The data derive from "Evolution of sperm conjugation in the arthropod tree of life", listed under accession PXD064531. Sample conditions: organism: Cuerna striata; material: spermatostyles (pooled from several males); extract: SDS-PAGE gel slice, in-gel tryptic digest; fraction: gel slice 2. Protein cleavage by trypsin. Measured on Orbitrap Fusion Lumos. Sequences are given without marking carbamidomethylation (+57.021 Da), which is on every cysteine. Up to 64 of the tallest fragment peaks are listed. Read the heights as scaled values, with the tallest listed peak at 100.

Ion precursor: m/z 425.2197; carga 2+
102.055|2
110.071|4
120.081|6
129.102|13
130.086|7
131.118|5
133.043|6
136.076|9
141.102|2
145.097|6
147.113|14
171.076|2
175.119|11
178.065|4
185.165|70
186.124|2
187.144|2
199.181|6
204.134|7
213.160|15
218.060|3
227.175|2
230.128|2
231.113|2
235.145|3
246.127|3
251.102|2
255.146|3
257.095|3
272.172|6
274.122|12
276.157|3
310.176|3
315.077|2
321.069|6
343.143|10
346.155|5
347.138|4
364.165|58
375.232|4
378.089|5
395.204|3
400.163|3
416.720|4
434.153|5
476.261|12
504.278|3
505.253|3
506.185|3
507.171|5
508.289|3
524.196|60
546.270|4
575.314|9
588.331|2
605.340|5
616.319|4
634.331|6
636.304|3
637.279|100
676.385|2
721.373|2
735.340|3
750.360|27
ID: VILCCGK
Estimated confidence: confident, 99%
Precursor error: +0.0 ppm
Share of listed intensity explained: 73%
Bond coverage: 6 of 6
Observed mass: 848.425 Da
Identified fragments:
- 637.279: y5
- 185.165: a2
- 524.196: y4
- 364.165: y3
- 750.360: y6
- 213.160: b2
- 147.113: y1
- 129.102: y1-H2O
- 274.122: internal-LC
- 204.134: y2
- 130.086: y1-NH3
- 321.069: internal-CC
- 199.181: internal-IL-CO
- 133.043: C(cam) immonium
- 378.089: internal-CCG
- 507.171: y4-NH3
- 434.153: internal-LCC
- 346.155: y3-H2O
- 347.138: y3-NH3
- 246.127: internal-LC-CO
- 506.185: y4-H2O
- 218.060: internal-CG
- 227.175: internal-IL
- 186.124: y2-H2O